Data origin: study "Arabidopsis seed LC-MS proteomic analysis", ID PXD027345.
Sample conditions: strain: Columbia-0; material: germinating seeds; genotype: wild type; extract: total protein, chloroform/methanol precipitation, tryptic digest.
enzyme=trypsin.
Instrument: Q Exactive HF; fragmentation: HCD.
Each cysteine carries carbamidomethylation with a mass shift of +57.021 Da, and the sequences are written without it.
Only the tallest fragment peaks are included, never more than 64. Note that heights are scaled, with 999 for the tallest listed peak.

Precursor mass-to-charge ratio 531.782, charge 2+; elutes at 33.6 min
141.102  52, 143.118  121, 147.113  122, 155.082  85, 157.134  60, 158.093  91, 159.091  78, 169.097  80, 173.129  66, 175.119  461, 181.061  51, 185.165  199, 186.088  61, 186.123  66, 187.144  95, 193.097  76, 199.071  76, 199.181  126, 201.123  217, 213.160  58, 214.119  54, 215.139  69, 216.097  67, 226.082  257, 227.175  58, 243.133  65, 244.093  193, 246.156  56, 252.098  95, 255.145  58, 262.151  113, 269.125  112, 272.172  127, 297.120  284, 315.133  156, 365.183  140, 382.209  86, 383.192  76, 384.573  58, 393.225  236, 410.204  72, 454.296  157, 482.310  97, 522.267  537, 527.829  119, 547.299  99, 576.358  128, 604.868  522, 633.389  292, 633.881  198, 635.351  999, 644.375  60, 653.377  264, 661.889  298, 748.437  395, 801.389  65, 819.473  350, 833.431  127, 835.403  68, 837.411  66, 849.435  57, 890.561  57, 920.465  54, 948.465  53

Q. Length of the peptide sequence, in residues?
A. It has 9 residues.

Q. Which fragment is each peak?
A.
175.119	y1+ +R
246.156	y2+ +A
393.225	y3+ +F
522.267	y4+ +E
635.351	y5+ +L
748.437	y6+ +L
819.473	y7+ +A
244.093	b2+ +EN
315.133	b3+ +A
158.093	y1-NH3+
226.082	b2-H2O+
297.120	b3-H2O+
410.204	b4-H2O+
216.097	a2+
186.088	internal-NA
199.181	internal-LL-CO
215.139	internal-LE-CO
227.175	internal-LL
243.133	internal-LE

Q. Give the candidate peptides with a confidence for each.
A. ENALLEFAR
Confidence: almost certain

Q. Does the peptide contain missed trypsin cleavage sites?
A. None.